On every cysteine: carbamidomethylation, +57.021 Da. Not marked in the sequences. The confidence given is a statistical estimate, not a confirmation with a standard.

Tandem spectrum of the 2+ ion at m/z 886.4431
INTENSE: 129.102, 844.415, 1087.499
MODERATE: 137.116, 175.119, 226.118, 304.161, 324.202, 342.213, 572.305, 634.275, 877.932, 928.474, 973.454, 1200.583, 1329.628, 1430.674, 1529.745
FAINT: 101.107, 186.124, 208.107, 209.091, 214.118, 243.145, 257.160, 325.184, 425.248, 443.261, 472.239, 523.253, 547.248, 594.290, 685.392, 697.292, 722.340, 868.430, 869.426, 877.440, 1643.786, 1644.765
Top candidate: KNVTELNEPLSNEER [99%]
Molecular formula: C73H122N22O29 | Theoretical neutral mass: 1770.8748 Da | Order not shown by the fragments: P9-L10, N12-E13
Ions assigned: y1 at 175.119, y2 at 304.161, y4 at 547.248, y5 at 634.275, y7 at 844.415, y8 at 973.454, y9 at 1087.499, y10 at 1200.583, y11 at 1329.628, y12 at 1430.674, y13 at 1529.745, y14 at 1643.786, b2 at 243.145, b3 at 342.213, b4 at 443.261, b5 at 572.305, b6 at 685.392, b8 at 928.474, b2-NH3 at 226.118, b3-H2O at 324.202, b3-NH3 at 325.184, b4-H2O at 425.248, a1 at 101.107, precursor-H2O++ at 877.440, precursor-NH3++ at 877.932, NV-CO internal at 186.124, NV internal at 214.118

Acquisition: Organism of origin: Homo sapiens. Sample details: material: cell lysate; method: SILAC, Q Exactive; silac pair: MCF-10A vs MCF-7. Fragmentation was carried out by HCD.